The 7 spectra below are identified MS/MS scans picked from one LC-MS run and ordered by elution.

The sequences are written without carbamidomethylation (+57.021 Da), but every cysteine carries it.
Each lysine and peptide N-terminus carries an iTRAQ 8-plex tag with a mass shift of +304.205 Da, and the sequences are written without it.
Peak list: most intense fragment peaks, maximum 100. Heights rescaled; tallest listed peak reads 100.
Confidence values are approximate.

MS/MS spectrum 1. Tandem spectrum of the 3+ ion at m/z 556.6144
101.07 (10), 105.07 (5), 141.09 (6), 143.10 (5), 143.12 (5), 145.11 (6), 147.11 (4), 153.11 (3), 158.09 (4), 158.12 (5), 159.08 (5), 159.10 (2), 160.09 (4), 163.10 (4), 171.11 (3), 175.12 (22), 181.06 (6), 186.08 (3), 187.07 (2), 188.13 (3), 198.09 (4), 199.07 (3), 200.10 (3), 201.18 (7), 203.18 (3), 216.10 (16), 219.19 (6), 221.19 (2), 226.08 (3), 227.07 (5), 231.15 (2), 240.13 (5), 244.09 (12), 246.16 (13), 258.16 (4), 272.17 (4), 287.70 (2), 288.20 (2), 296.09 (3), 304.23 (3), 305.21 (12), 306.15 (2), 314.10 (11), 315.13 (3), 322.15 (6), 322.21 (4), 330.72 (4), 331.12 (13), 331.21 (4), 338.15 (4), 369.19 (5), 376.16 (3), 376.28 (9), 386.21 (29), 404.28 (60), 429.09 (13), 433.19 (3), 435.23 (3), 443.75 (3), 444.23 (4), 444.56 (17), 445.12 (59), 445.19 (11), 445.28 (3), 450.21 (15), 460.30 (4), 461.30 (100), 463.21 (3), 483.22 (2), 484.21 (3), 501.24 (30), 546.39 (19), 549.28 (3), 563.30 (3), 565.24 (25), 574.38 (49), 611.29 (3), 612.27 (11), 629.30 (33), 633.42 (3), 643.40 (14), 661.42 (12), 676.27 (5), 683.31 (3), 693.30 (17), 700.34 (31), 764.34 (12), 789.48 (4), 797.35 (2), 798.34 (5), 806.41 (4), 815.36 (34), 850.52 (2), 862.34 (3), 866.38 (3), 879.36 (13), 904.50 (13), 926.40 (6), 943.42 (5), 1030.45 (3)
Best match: VGLSQDAQDQM(+15.99)R
Match confidence: very strong, 99%
Could also be: -
PTMs: oxidation on M11
Monoisotopic mass: 1666.8251 Da
Protein: non-specific serine/threonine protein kinase (Lats1, F1M2K4)
Matched peaks:
175.12,y1 +R
322.15,y2 +M(+15.99)
450.21,y3 +Q
565.24,y4 +D
693.30,y5 +Q
764.34,y6 +A
879.36,y7 +D
404.28,b1 +V
461.30,b2 +G
574.38,b3 +L
661.42,b4 +S
789.48,b5 +Q
904.50,b6 +D
158.09,y1-NH3
258.16,y2-CH4SO
386.21,y3-CH4SO
433.19,y3-NH3
501.24,y4-CH4SO
629.30,y5-CH4SO
676.27,y5-NH3
338.15,y5-H2O++
700.34,y6-CH4SO
815.36,y7-CH4SO
862.34,y7-NH3
943.42,y8-CH4SO
1030.45,y9-CH4SO
643.40,b4-H2O
376.28,a1
546.39,a3
633.42,a4
143.12,int. GL-CO
159.08,int. DA-CO
171.11,int. GL
187.07,int. DA
198.09,int. SQ-H2O
200.10,int. AQ
216.10,int. SQ
244.09,int. QD
315.13,int. QDA
331.12,int. SQD
101.07,imm. Q
305.21,cleaved tag

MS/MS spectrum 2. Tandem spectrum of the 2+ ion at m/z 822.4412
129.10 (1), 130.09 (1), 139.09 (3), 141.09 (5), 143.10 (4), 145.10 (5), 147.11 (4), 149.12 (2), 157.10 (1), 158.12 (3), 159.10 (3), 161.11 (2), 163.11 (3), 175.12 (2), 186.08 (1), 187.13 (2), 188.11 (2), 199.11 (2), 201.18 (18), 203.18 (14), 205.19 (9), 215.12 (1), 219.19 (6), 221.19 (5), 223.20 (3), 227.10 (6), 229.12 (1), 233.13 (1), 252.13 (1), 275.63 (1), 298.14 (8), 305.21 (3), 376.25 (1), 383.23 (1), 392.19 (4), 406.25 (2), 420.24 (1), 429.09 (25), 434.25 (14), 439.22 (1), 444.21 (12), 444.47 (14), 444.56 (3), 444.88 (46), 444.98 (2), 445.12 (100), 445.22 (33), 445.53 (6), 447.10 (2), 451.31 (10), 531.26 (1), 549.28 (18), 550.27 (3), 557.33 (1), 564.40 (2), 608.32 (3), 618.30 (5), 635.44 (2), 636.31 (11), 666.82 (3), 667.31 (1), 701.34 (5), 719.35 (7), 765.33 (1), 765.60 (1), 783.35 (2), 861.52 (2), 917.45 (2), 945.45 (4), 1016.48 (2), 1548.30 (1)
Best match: EDSM(+15.99)PEALK
Match confidence: very strong, 99%
Could also be: -
PTMs: oxidation on M4
Monoisotopic mass: 1642.8697 Da
Protein: FERM, ARHGEF and pleckstrin domain-containing protein 1 (Farp1, F1LYQ8)
Matched peaks:
451.31,y1 +K
564.40,y2 +L
635.44,y3 +A
861.52,y5 +PE
434.25,b1 +E
549.28,b2 +D
636.31,b3 +S
783.35,b4 +M(+15.99)
531.26,b2-H2O
618.30,b3-H2O
719.35,b4-CH4SO
765.33,b4-H2O
945.45,b6-CH4SO
1016.48,b7-CH4SO
406.25,a1
608.32,a3
305.21,cleaved tag

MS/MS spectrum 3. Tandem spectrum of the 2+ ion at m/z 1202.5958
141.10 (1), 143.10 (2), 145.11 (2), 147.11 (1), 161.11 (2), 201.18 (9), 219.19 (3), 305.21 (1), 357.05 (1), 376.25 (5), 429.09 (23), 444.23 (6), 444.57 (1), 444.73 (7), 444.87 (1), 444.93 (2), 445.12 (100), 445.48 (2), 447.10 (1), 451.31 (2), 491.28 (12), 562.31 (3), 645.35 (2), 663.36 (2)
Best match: ADATLNNCEGAAGSTSEK
Match confidence: strong, 90%
Could also be: -
PTMs: only the fixed ones
Monoisotopic mass: 2403.1797 Da
Protein: AN1-type zinc finger protein 5 (Zfand5, B5DF11)
Matched peaks:
451.31,y1 +K
376.25,b1 +A
491.28,b2 +D
562.31,b3 +A
663.36,b4 +T
645.35,b4-H2O
305.21,cleaved tag

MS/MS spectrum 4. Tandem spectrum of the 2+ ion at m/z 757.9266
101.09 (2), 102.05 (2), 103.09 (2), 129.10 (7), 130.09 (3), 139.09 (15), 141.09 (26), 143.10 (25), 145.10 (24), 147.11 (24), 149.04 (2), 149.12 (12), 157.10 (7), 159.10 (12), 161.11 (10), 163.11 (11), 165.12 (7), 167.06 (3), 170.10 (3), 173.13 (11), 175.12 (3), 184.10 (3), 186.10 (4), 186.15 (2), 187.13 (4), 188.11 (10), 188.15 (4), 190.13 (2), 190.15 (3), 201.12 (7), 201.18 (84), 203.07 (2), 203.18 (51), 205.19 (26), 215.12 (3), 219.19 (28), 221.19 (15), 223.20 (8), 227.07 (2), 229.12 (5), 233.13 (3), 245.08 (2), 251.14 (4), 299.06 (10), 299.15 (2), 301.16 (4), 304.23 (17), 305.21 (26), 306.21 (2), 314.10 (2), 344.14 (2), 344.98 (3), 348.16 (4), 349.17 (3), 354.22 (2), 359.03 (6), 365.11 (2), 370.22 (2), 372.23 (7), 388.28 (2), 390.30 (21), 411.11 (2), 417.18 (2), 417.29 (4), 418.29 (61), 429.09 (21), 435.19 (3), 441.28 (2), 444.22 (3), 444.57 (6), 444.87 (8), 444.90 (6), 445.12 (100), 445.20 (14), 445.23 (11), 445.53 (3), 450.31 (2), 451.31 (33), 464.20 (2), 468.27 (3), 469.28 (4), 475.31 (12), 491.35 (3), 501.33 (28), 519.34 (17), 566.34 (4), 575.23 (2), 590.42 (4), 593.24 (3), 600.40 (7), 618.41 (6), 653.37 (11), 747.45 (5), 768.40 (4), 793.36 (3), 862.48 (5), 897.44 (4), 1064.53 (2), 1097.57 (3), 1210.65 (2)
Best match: ITVEDSDK
Match confidence: very strong, 99%
Could also be: -
PTMs: only the fixed ones
Monoisotopic mass: 1513.8449 Da
Matched peaks:
451.31,y1 +K
566.34,y2 +D
653.37,y3 +S
768.40,y4 +D
897.44,y5 +E
1097.57,y7 +TV
418.29,b1 +I
519.34,b2 +T
618.41,b3 +V
747.45,b4 +E
862.48,b5 +D
1064.53,b7 +SD
501.33,b2-H2O
600.40,b3-H2O
390.30,a1
491.35,a2
590.42,a3
344.14,int. VED
102.05,imm. E
305.21,cleaved tag
306.21,cleaved tag isotope

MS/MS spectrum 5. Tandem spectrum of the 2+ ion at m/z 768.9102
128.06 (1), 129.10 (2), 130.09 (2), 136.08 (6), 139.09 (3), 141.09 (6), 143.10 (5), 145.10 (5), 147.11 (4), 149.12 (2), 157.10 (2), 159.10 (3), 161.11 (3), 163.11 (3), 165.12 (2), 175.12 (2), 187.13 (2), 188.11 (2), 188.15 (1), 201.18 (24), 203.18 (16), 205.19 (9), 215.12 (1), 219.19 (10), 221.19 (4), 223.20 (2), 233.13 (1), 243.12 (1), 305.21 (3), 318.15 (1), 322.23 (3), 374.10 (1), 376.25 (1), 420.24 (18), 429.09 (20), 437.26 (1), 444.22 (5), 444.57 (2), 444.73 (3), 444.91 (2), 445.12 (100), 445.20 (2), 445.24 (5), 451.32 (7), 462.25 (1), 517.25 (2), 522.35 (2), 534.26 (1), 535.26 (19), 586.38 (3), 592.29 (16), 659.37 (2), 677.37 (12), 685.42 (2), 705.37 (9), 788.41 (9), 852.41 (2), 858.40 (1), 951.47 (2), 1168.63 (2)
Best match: DDGIM(+15.99)YAK
Match confidence: very strong, 99%
Could also be: -
PTMs: oxidation on M5
Monoisotopic mass: 1535.8115 Da
Matched peaks:
451.32,y1 +K
522.35,y2 +A
685.42,y3 +Y
420.24,b1 +D
535.26,b2 +D
592.29,b3 +G
705.37,b4 +I
852.41,b5 +M(+15.99)
517.25,b2-H2O
788.41,b5-CH4SO
951.47,b6-CH4SO
677.37,a4
318.15,int. GIM(+15.99)
136.08,imm. Y
305.21,cleaved tag

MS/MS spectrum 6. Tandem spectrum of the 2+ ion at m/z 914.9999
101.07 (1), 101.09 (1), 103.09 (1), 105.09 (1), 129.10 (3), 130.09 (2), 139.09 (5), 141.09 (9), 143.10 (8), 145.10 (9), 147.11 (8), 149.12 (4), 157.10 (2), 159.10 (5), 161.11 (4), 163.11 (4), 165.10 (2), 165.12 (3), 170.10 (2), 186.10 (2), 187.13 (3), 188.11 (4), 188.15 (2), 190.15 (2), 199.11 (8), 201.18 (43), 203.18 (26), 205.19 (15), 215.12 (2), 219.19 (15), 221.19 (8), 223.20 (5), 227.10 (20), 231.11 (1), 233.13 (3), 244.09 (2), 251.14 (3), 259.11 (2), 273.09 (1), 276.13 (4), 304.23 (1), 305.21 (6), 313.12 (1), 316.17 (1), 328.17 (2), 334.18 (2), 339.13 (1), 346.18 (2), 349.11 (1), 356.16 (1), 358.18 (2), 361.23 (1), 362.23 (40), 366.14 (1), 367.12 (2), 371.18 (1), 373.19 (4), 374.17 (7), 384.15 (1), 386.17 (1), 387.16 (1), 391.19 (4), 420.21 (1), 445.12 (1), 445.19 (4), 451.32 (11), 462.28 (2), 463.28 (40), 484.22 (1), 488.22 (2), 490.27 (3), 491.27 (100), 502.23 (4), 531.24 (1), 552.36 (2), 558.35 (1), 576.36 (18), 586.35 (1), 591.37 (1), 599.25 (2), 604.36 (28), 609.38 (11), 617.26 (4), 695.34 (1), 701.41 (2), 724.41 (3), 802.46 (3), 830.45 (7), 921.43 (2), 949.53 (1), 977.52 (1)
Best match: GELPEFQDGTK
Match confidence: very strong, 99%
Could also be: -
PTMs: only the fixed ones
Monoisotopic mass: 1827.9828 Da
Protein: AH receptor-interacting protein (Aip, Q5FWY5)
Matched peaks:
451.32,y1 +K
552.36,y2 +T
609.38,y3 +G
724.41,y4 +D
362.23,b1 +G
491.27,b2 +E
604.36,b3 +L
701.41,b4 +P
830.45,b5 +E
977.52,b6 +F
591.37,y3-H2O
586.35,b3-H2O
463.28,a2
576.36,a3
802.46,a5
949.53,a6
199.11,int. PE-CO
227.10,int. PE
244.09,int. QD
276.13,int. FQ
356.16,int. PEF-H2O
374.17,int. PEF
502.23,int. PEFQ
617.26,int. PEFQD
101.07,imm. Q
305.21,cleaved tag

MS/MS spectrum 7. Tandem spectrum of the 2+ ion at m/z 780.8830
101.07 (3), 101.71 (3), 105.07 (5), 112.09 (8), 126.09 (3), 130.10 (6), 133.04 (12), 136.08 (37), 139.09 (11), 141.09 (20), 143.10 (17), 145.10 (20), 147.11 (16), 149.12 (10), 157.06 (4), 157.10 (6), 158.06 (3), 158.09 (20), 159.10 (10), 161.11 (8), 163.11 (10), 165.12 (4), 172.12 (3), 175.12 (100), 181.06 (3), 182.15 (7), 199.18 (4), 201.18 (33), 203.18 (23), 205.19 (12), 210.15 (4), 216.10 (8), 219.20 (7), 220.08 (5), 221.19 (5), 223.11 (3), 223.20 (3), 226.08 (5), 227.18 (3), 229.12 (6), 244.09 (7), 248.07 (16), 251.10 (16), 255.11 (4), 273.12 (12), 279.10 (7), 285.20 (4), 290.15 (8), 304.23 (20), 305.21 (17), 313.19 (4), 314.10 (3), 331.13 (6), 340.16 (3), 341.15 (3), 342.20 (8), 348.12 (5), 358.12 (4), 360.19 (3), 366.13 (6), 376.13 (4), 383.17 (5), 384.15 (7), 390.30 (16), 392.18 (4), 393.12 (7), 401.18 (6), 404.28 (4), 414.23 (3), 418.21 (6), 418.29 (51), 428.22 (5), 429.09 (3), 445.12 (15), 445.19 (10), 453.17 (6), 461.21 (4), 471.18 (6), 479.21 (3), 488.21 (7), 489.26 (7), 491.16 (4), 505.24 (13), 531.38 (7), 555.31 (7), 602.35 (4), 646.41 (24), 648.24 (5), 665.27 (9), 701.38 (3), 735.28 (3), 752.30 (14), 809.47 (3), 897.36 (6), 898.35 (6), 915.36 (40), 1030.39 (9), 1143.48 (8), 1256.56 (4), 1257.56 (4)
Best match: ILDYSCSQDR
Match confidence: very strong, 99%
Could also be: -
PTMs: only the fixed ones
Monoisotopic mass: 1559.7557 Da
Matched peaks:
175.12,y1 +R
290.15,y2 +D
418.21,y3 +Q
505.24,y4 +S
665.27,y5 +C
752.30,y6 +S
915.36,y7 +Y
1030.39,y8 +D
1143.48,y9 +L
418.29,b1 +I
531.38,b2 +L
646.41,b3 +D
809.47,b4 +Y
158.09,y1-NH3
273.12,y2-NH3
401.18,y3-NH3
488.21,y4-NH3
648.24,y5-NH3
735.28,y6-NH3
897.36,y7-H2O
390.30,a1
216.10,int. SQ
220.08,int. SC-CO
223.11,int. YS-CO
229.12,int. LD
244.09,int. QD
248.07,int. SC
251.10,int. YS
279.10,int. DY
331.13,int. SQD
348.12,int. DYS-H2O
358.12,int. CSQ-H2O
366.13,int. DYS
376.13,int. CSQ
392.18,int. LDY
479.21,int. LDYS
491.16,int. CSQD
101.07,imm. Q
112.09,imm. R-NH3
133.04,imm. C(cam)
136.08,imm. Y
305.21,cleaved tag
898.35,y7-H2O isotope

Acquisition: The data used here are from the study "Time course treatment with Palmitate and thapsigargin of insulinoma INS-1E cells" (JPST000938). Origin (species): Rattus rattus. Sample details: material: INS-1E insulinoma cells; strain: INS-1E. Cleavage enzyme: trypsin. Instrument: LTQ Orbitrap Velos (fragmentation by HCD).